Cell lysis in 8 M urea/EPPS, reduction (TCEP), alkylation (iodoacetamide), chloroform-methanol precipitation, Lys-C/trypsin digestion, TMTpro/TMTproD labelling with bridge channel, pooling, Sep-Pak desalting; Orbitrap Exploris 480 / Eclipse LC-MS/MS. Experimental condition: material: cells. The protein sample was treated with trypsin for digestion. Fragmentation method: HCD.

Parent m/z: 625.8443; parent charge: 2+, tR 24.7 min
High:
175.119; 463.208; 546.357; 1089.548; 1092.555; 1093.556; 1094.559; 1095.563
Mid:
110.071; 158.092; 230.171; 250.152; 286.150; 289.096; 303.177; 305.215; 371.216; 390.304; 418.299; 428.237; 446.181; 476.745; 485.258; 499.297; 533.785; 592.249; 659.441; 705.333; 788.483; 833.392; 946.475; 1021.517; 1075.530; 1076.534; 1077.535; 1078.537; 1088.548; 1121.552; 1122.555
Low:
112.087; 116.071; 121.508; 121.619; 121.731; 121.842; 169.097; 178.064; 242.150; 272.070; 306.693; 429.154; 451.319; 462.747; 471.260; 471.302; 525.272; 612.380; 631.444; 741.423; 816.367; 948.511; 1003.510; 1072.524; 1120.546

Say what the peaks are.
175.12: y1 +R | 303.18: y2 +Q | 463.21: y3 +C[Carbamidomethyl] | 592.25: y4 +E | 705.33: y5 +L | 833.39: y6 +Q | 418.30: b1 +[TMTpro]-L | 546.36: b2 +Q | 659.44: b3 +L | 788.48: b4 +E | 948.51: b5 +C[Carbamidomethyl] | 158.09: y1-NH3 | 286.15: y2-NH3 | 446.18: y3-NH3 | 816.37: y6-NH3 | 390.30: a1 | 631.44: a3 | 112.09: immonium R-NH3 | 305.22: cleaved tag

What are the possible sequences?
[TMTpro]-LQLEC[Carbamidomethyl]QR (prob. 0.99)

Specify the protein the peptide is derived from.
Scaffold attachment factor B2 (SAFB2, Q14151), residues 668 to 674.

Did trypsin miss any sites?
The peptide contains none.

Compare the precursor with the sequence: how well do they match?
The calculated value is m/z 625.8459, and the resulting error is -2.6 ppm.

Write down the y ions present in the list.
y1, y2, y3, y4, y5 and y6.